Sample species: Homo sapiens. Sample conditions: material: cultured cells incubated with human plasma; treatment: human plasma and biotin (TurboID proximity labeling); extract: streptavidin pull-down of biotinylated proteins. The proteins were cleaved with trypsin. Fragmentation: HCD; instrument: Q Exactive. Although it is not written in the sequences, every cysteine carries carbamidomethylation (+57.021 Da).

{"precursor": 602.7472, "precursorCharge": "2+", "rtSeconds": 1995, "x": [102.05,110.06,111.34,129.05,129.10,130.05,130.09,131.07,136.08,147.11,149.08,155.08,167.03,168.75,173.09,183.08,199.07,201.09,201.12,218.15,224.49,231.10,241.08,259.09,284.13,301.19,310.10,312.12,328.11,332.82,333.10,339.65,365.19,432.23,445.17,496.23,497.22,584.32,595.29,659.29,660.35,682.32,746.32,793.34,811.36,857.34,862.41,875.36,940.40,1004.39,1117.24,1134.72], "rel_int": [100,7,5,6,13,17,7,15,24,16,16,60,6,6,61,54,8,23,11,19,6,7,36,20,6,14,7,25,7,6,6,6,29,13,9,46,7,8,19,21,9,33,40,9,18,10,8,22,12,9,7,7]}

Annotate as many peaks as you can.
{"102.05": "a1", "129.10": "y1-H2O", "130.09": "y1-NH3", "136.08": "imm Y", "147.11": "y1", "173.09": "a2", "183.08": "b2-H2O", "201.09": "b2", "201.12": "y2-NH3", "218.15": "y2", "231.10": "EE-CO internal", "241.08": "EE-H2O internal", "259.09": "EE internal", "301.19": "y3-CH4SO", "312.12": "b3-H2O", "365.19": "y3", "432.23": "y4-CH4SO", "496.23": "y4", "595.29": "y5-CH4SO", "659.29": "y5", "682.32": "y6-CH4SO", "746.32": "y6", "811.36": "y7-CH4SO", "875.36": "y7", "940.40": "y8-CH4SO"}

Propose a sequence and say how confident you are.
  EAEESYMM[Oxidation]AK - 95%

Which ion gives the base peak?
For m/z 102.05, the assignment is a1: the first residue (E), charge 1+, minus CO.

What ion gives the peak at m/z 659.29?
What appears at m/z 659.29 is y5, namely the last 5 residues (YMMAK), charge 1+.